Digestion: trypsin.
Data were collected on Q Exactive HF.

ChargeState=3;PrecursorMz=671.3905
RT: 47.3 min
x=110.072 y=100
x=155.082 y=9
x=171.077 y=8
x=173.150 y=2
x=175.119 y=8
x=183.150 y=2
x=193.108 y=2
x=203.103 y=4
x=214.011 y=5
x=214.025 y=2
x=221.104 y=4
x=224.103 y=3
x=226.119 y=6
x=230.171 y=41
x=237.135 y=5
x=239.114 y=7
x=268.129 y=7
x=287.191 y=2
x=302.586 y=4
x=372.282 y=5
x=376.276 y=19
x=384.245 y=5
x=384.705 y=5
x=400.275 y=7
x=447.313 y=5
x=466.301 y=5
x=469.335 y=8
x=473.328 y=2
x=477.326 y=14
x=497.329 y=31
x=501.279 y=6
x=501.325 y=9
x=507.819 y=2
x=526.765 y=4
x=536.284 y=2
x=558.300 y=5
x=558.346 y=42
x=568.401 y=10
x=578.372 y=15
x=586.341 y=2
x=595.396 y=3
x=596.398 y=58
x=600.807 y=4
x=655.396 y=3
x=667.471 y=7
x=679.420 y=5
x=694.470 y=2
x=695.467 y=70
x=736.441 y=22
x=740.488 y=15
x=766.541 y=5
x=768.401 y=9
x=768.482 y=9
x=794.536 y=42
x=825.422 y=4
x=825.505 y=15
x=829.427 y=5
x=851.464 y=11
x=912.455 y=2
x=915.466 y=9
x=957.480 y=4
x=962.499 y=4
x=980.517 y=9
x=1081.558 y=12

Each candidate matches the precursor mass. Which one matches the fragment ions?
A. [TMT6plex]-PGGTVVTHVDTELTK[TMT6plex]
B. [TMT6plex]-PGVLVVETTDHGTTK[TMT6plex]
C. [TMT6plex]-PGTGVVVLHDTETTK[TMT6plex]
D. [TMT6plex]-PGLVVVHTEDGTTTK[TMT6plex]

Candidate D. The counts of b and y ions that match are 4 for A, 7 for B, 4 for C and 14 for D.

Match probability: 99%
Fragment annotation: 110.072 (imm(H)), 203.103 (int(TT)), 221.104 (int(HT-H2O)), 230.171 (whole tag), 237.135 (int(VH)), 239.114 (int(HT)), 376.276 (y1), 384.245 (b2), 466.301 (b7++), 469.335 (a3), 477.326 (y2), 497.329 (b3), 507.819 (b8-H2O++), 568.401 (a4), 578.372 (y3), 596.398 (b4), 600.807 (y9-H2O++), 667.471 (a5), 679.420 (y4), 695.467 (b5), 736.441 (y5), 766.541 (a6), 794.536 (b6), 851.464 (y6), 962.499 (y7-H2O), 980.517 (y7), 1081.558 (y8)